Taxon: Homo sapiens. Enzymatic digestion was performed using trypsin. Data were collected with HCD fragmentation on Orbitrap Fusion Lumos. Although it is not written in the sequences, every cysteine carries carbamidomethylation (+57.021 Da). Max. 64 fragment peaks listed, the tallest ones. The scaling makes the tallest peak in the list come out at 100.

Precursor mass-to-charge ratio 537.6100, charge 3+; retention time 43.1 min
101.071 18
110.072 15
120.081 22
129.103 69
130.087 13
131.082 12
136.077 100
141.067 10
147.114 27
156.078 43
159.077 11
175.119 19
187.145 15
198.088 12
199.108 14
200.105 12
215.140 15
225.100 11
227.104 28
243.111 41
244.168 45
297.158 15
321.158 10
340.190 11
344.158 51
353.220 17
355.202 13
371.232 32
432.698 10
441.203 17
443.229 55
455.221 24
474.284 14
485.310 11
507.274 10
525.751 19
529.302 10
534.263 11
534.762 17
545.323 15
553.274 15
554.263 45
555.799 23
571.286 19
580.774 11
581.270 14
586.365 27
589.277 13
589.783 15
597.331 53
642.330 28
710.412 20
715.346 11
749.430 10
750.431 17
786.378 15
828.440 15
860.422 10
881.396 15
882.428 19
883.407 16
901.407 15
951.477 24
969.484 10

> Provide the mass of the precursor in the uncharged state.
The calculation (m/z − 1.00728) × 3 returns 1609.808 Da.

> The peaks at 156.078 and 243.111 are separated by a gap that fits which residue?
Here the gap is 87.033, a match for serine (S) with its residue mass of 87.032.

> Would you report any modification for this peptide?
No reportable modification.

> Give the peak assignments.
156.08 [y1]; 243.11 [y2]; 344.16 [y3]; 443.23 [y4]; 571.29 [y5]; 642.33 [y6]; 786.38 [y8]; 901.41 [y9]; 371.23 [b3]; 597.33 [b5]; 710.41 [b6]; 969.48 [b9]; 225.10 [y2-H2O]; 553.27 [y5-H2O]; 554.26 [y5-NH3]; 883.41 [y9-H2O]; 353.22 [b3-H2O]; 951.48 [b9-H2O]; 340.19 [int. IEP]; 101.07 [immonium Q]; 110.07 [immonium H]

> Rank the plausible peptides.
KIEPELDGSAQVTSH
Probability: 99%
Other candidates: none